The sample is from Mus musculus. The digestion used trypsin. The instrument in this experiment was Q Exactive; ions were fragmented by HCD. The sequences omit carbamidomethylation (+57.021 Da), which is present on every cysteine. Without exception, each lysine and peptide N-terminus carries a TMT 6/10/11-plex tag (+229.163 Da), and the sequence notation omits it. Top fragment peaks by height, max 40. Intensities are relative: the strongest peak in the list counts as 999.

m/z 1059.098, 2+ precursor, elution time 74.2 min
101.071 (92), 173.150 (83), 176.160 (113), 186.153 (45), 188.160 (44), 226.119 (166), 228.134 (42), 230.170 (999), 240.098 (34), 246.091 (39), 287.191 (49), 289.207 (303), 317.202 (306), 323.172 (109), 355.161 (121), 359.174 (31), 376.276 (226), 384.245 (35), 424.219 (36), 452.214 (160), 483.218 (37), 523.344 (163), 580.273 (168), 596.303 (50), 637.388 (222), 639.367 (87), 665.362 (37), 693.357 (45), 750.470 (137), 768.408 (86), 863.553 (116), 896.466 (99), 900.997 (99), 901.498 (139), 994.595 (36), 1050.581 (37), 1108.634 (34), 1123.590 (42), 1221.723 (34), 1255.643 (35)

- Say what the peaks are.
  376.276 (y(1) +K) | 523.344 (y(2) +F) | 637.388 (y(3) +N) | 750.470 (y(4) +L) | 863.553 (y(5) +L) | 994.595 (y(6) +M) | 1108.634 (y(7) +N) | 1221.723 (y(8) +I) | 900.997 (y(13)++) | 317.202 (b(1) +S) | 639.367 (b(4) +PPQ) | 768.408 (b(5) +E) | 896.466 (b(6) +Q) | 1123.590 (b(8) +IN) | 289.207 (a(1)) | 1050.581 (precursor-NH3++) | 226.119 (int. PQ) | 228.134 (int. IN) | 246.091 (int. NM) | 323.172 (int. PPQ) | 355.161 (int. PQE) | 359.174 (int. INM) | 452.214 (int. PPQE) | 483.218 (int. PQEQ) | 580.273 (int. PPQEQ) | 596.303 (int. PQEQI) | 693.357 (int. PPQEQI) | 101.071 (immonium Q) | 230.170 (intact tag) | 901.498 (y(13)++ iso1)

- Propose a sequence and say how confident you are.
  SPPQEQINMLLNFK [0.99]

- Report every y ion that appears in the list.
  y1, y2, y3, y4, y5, y6, y7, y8 and y13.